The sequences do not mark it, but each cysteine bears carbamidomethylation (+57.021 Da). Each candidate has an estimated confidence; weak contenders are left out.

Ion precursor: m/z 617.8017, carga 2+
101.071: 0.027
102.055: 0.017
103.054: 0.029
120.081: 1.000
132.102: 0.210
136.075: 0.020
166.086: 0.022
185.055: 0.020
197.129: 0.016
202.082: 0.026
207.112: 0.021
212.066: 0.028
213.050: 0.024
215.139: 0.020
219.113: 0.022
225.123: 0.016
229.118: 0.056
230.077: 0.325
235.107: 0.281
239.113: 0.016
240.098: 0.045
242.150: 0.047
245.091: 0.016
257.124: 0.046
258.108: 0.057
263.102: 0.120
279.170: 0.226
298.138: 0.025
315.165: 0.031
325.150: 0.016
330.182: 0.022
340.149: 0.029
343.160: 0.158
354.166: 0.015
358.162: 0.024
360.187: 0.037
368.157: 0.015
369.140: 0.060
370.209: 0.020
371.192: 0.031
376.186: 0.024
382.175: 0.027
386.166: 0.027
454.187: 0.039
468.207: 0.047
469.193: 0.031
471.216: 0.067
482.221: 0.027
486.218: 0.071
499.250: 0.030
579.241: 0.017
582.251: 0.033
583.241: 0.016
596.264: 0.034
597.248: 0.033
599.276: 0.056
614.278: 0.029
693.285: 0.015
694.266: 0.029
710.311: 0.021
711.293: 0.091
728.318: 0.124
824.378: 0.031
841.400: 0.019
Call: DNLQQEIDFL [high, 99%]
Modified residues: none
Formula: C54H83N13O20
Calculated mass: 1233.5877 Da
Share of listed intensity explained: 84%
Cleavages seen: 8 of 9
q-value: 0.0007
Marked peaks: 132.102 = y1; 279.170 = y2; 230.077 = b2; 343.160 = b3; 471.216 = b4; 599.276 = b5; 728.318 = b6; 841.400 = b7; 376.186 = y3-H2O; 212.066 = b2-H2O; 213.050 = b2-NH3; 325.150 = b3-H2O; 454.187 = b4-NH3; 582.251 = b5-NH3; 710.311 = b6-H2O; 711.293 = b6-NH3; 824.378 = b7-NH3; 202.082 = a2; 315.165 = a3; 229.118 = internal ID; 235.107 = internal DF-CO; 240.098 = internal QE-H2O; 242.150 = internal LQ; 257.124 = internal QQ; 258.108 = internal QE; 263.102 = internal DF; 340.149 = internal EID-H2O; 358.162 = internal EID; 368.157 = internal QQE-H2O; 370.209 = internal LQQ; 371.192 = internal QEI; 386.166 = internal QQE; 486.218 = internal QEID; 499.250 = internal LQQE; 101.071 = imm Q; 102.055 = imm E; 120.081 = imm F

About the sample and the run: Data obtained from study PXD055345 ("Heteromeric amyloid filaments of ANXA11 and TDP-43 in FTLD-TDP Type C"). This one is from Homo sapiens. Sample details: material: prefrontal cortex, sarkosyl-insoluble filament extract; clinical group: FTLD-TDP type C; extract: sarkosyl-insoluble, chymotrypsin digest; fraction: 1. Proteolytic enzyme: chymotrypsin. The peptide ions were fragmented by HCD; the mass spectrometer was Q Exactive Plus.